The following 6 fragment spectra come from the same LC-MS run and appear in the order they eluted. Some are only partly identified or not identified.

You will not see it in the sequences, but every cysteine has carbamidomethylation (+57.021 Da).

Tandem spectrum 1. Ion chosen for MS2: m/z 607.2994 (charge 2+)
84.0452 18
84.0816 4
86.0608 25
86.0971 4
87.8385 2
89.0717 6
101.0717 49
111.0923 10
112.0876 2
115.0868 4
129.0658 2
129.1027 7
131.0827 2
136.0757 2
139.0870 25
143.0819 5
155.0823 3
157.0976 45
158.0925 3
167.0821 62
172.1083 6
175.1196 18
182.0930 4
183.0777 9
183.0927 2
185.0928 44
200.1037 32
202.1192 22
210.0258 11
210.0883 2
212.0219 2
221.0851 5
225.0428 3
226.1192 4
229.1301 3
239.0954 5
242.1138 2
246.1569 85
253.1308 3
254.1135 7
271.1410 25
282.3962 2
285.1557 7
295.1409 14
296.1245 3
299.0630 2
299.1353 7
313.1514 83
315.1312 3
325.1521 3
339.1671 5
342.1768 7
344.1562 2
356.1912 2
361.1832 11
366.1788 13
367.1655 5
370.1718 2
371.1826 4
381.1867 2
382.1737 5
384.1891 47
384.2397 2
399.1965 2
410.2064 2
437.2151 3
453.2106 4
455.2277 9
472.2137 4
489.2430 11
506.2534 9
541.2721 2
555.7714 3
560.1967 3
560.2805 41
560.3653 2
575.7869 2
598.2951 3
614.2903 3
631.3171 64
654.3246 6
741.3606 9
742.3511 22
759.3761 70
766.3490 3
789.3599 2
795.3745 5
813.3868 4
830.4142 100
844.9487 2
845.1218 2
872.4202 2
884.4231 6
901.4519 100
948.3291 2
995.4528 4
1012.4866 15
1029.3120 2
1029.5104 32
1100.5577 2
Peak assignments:
mz,ion
175.1196,y1 +R
246.1569,y2 +A
361.1832,y3 +D
489.2430,y4 +Q
560.2805,y5 +A
631.3171,y6 +A
759.3761,y7 +Q
830.4142,y8 +A
901.4519,y9 +A
1029.5104,y10 +Q
1100.5577,y11 +A
185.0928,b2 +[Acetyl]-AA
313.1514,b3 +Q
384.1891,b4 +A
455.2277,b5 +A
654.3246,b7 +QA
158.0925,y1-NH3
229.1301,y2-NH3
344.1562,y3-NH3
472.2137,y4-NH3
614.2903,y6-NH3
741.3606,y7-H2O
742.3511,y7-NH3
371.1826,y7-H2O^2
813.3868,y8-NH3
884.4231,y9-NH3
1012.4866,y10-NH3
506.2534,y10-H2O^2
167.0821,b2-H2O
295.1409,b3-H2O
296.1245,b3-NH3
366.1788,b4-H2O
367.1655,b4-NH3
437.2151,b5-H2O
86.0608,a1
157.0976,a2
285.1557,a3
356.1912,a4
598.2951,prec-H2O^2
115.0868,int(AA-CO)
143.0819,int(AA)
172.1083,int(AQ-CO)
200.1037,int(AQ)
271.1410,int(AQA)
315.1312,int(AQD)
342.1768,int(AQAA)
84.0452,immonium Q-NH3
101.0717,immonium Q
112.0876,immonium R-NH3
Call: [Acetyl]-AAQAAQAAQDAR (confidence 75%)

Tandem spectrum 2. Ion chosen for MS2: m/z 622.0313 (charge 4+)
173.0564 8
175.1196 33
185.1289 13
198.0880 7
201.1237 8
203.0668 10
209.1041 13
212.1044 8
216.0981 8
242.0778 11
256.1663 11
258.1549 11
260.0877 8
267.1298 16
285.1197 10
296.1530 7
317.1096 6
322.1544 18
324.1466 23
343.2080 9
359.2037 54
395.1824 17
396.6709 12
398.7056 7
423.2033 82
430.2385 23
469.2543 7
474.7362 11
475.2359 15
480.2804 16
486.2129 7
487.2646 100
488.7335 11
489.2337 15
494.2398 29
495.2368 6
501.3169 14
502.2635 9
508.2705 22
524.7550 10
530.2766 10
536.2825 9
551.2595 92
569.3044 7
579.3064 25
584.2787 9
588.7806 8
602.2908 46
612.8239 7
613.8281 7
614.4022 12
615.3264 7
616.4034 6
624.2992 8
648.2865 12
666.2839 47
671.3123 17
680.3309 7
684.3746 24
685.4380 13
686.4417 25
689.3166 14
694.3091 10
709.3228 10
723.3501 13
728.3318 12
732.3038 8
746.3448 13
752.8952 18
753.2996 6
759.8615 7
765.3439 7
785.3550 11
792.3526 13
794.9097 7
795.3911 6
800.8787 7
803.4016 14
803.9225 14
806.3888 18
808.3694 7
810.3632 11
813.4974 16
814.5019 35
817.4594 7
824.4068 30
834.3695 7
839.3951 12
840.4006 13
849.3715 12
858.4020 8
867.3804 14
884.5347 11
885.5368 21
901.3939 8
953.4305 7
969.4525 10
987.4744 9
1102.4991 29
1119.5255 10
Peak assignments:
mz,ion
175.1196,y1 +R
322.1544,y2 +M[Oxidation]
423.2033,y3 +T
212.1044,y3^2
494.2398,y4 +A
551.2595,y5 +G
666.2839,y6 +N[Deamidated]
185.1289,b2 +LA
508.2705,b4 +WH
579.3064,b5 +A
723.3501,b7 +SG
824.4068,b8 +T
987.4744,b9 +Y
1102.4991,b10 +D
680.3309,b12^2 +KE
258.1549,y2-CH4SO
359.2037,y3-CH4SO
430.2385,y4-CH4SO
487.2646,y5-CH4SO
267.1298,y5-H2O^2
602.2908,y6-CH4SO
648.2865,y6-H2O
746.3448,y8-CH4SO
396.6709,y8-H2O^2
806.3888,b8-H2O
969.4525,b9-H2O
671.3123,b12-H2O^2
800.8787,b15-H2O^2
343.2080,a3
198.0880,int(ASG-H2O)
216.0981,int(ASG)
242.0778,int(GSN[Deamidated]-H2O)
260.0877,int(GSN[Deamidated])
317.1096,int(GGSN[Deamidated])
395.1824,int(AWH)
Call: LAWHASGTYDKETGTGGSN[Deamidated]GATM[Oxidation]R (confidence 90%)

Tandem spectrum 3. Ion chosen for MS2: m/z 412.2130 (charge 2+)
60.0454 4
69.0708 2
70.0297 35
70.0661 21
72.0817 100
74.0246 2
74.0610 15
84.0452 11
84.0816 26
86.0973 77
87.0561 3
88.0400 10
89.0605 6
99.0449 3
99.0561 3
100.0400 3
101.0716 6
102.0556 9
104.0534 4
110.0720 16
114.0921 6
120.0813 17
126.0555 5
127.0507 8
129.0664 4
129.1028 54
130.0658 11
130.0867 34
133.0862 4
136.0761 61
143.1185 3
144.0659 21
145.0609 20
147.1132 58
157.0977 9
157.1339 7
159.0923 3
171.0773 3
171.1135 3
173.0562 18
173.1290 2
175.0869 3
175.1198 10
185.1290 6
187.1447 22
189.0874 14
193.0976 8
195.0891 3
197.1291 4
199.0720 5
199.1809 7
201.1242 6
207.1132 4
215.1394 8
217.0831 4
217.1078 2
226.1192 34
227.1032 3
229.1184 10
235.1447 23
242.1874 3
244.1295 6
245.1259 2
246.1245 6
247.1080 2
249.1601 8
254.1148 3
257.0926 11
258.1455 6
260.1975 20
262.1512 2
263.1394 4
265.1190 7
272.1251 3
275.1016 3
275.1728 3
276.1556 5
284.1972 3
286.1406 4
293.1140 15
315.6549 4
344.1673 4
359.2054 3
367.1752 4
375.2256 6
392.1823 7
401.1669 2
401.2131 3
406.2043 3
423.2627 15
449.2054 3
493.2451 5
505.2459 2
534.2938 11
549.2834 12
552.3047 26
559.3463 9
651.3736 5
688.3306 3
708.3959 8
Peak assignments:
mz,ion
147.1132,y1 +K
260.1975,y2 +I
423.2627,y3 +Y
552.3047,y4 +E
651.3736,y5 +V
708.3959,y6 +G
173.0562,b2 +N[Deamidated]G
272.1251,b3 +V
401.1669,b4 +E
129.1028,y1-H2O
130.0867,y1-NH3
242.1874,y2-H2O
534.2938,y4-H2O
254.1148,b3-H2O
88.0400,a1
145.0609,a2
244.1295,a3
157.0977,int(GV)
201.1242,int(VE-CO)
229.1184,int(VE)
265.1190,int(EY-CO)
275.1016,int(EY-H2O)
286.1406,int(GVE)
293.1140,int(EY)
392.1823,int(VEY)
449.2054,int(GVEY)
72.0817,immonium V
84.0452,immonium E-H2O
84.0816,immonium K-NH3
86.0973,immonium L/I
102.0556,immonium E
136.0761,immonium Y
Call: N[Deamidated]GVEYIK (confidence 99%)

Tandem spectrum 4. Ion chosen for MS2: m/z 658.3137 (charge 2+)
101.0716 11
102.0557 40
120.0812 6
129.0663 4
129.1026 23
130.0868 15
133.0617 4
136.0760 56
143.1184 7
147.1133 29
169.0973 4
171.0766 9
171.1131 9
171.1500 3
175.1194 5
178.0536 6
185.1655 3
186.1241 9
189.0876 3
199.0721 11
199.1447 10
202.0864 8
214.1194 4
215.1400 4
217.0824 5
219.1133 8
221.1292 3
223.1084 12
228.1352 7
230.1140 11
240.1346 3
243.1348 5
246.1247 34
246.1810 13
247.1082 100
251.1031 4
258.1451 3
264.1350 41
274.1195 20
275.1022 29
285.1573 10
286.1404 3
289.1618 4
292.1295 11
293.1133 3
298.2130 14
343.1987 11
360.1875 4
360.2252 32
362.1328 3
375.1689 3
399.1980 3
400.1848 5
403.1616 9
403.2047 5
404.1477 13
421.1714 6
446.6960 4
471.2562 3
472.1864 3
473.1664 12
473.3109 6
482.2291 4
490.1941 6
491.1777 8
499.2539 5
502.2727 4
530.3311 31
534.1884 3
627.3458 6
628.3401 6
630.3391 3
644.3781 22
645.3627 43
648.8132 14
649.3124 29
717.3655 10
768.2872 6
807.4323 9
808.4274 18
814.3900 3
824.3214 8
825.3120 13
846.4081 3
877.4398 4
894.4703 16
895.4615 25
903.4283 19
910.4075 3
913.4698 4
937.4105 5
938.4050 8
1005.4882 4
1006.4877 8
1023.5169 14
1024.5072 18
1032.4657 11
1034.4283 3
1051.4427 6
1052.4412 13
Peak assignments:
mz,ion
147.1133,y1 +K
246.1810,y2 +V
360.2252,y3 +N
473.3109,y4 +I
530.3311,y5 +G
645.3627,y6 +N[Deamidated]
808.4274,y7 +Y
895.4615,y8 +S
1024.5072,y9 +E
292.1295,b2 +QY
421.1714,b3 +E
129.1026,y1-H2O
130.0868,y1-NH3
343.1987,y3-NH3
628.3401,y6-NH3
877.4398,y8-H2O
1006.4877,y9-H2O
274.1195,b2-H2O
275.1022,b2-NH3
403.1616,b3-H2O
404.1477,b3-NH3
490.1941,b4-H2O
491.1777,b4-NH3
768.2872,b6-H2O
825.3120,b7-H2O
938.4050,b8-H2O
1052.4412,b9-H2O
101.0716,a1
264.1350,a2
649.3124,prec-H2O^2
143.1184,int(GI-CO)
171.1131,int(GI)
186.1241,int(NV-CO)
189.0876,int(ES-CO)
199.0721,int(ES-H2O)
214.1194,int(NV)
217.0824,int(ES)
223.1084,int(SY-CO)
228.1352,int(IN)
251.1031,int(SY)
285.1573,int(GIN)
286.1404,int(N[Deamidated]GI)
293.1133,int(YE)
400.1848,int(N[Deamidated]GIN)
102.0557,immonium E
136.0760,immonium Y
Call: QYESYN[Deamidated]GINVK (confidence 60%); alternatively QYESYNGINVK selected as M+1 (confidence 35%)
Deamidation and a 13C precursor both add about 1 Da.

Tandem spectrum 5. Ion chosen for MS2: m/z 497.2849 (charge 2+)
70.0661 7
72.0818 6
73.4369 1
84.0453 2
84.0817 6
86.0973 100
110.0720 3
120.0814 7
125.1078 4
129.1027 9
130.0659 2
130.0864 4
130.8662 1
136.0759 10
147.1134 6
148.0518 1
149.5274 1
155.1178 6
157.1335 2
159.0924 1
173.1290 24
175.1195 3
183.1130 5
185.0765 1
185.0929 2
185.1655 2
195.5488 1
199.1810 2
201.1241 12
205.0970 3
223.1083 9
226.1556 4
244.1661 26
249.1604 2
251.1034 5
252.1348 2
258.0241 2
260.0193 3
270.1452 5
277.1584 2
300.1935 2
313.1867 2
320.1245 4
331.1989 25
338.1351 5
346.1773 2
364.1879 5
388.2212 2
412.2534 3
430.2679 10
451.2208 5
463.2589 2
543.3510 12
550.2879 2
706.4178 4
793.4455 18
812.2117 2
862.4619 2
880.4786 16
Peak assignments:
mz,ion
147.1134,y1 +K
244.1661,y2 +P
331.1989,y3 +S
430.2679,y4 +V
543.3510,y5 +L
706.4178,y6 +Y
793.4455,y7 +S
880.4786,y8 +S
201.1241,b2 +LS
451.2208,b4 +SY
129.1027,y1-H2O
130.0864,y1-NH3
226.1556,y2-H2O
313.1867,y3-H2O
412.2534,y4-H2O
388.2212,y7-H2O^2
862.4619,y8-H2O
183.1130,b2-H2O
270.1452,b3-H2O
173.1290,a2
185.0929,int(SP)
223.1083,int(SY-CO)
249.1604,int(YL-CO)
251.1034,int(SY)
277.1584,int(YL)
300.1935,int(LVS)
320.1245,int(SSY-H2O)
338.1351,int(SSY)
346.1773,int(SYL-H2O)
364.1879,int(SYL)
463.2589,int(SYLV)
70.0661,immonium P
72.0818,immonium V
84.0817,immonium K-NH3
86.0973,immonium L/I
136.0759,immonium Y
Call: LSSYLVSPK (confidence 99%)

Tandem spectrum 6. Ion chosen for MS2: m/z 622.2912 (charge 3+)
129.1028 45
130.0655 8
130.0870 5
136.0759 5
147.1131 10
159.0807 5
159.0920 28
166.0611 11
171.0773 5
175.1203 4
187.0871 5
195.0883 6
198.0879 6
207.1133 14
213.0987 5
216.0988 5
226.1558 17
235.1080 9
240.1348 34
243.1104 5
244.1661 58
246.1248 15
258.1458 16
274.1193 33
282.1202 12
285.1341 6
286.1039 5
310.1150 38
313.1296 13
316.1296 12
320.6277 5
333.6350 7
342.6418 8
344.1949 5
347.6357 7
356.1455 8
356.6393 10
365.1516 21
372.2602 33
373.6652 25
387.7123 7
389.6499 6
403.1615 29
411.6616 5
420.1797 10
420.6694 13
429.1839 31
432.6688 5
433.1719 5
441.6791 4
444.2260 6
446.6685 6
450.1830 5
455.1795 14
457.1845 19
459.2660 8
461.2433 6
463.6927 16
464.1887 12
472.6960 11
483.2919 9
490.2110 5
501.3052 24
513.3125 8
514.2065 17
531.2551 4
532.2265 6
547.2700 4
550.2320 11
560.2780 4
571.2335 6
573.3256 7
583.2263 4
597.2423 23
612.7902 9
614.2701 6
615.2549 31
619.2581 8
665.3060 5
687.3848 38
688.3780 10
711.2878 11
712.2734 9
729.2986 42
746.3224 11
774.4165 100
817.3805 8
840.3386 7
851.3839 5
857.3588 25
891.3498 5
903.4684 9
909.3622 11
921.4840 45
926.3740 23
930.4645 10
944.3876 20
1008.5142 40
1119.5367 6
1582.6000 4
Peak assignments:
mz,ion
147.1131,y1 +K
244.1661,y2 +P
372.2602,y3 +K
501.3052,y4 +E
687.3848,y5 +W
344.1949,y5^2
774.4165,y6 +S
387.7123,y6^2
921.4840,y7 +F
461.2433,y7^2
1008.5142,y8 +S
310.1150,b3 +N[Deamidated]GH
457.1845,b4 +F
514.2065,b5 +G
615.2549,b6 +T
729.2986,b7 +N
365.1516,b7^2
857.3588,b8 +Q
429.1839,b8^2
944.3876,b9 +S
472.6960,b9^2
129.1028,y1-H2O
130.0870,y1-NH3
226.1558,y2-H2O
483.2919,y4-H2O
903.4684,y7-H2O
1119.5367,y9-NH3
560.2780,y9-NH3^2
597.2423,b6-H2O
711.2878,b7-H2O
712.2734,b7-NH3
356.1455,b7-H2O^2
356.6393,b7-NH3^2
840.3386,b8-NH3
420.1797,b8-H2O^2
420.6694,b8-NH3^2
926.3740,b9-H2O
463.6927,b9-H2O^2
464.1887,b9-NH3^2
282.1202,a3
195.0883,int(GH)
198.0879,int(TN-H2O)
207.1133,int(SF-CO)
216.0988,int(TN)
235.1080,int(SF)
240.1348,int(EK-H2O)
243.1104,int(NQ)
246.1248,int(SW-CO)
258.1458,int(EK)
274.1193,int(SW)
285.1341,int(HF)
316.1296,int(WE)
403.1615,int(SWE)
444.2260,int(WEK)
531.2551,int(SWEK)
550.2320,int(FSWE)
159.0920,immonium W
Call: N[Deamidated]GHFGTNQSFSWEKPK (confidence 99%)

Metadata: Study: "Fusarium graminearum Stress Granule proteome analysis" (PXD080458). Species sampled: Fusarium graminearum. Sample details: extract: stress granule-enriched fraction. Protease: trypsin. What were the spectra measured on? Q Exactive.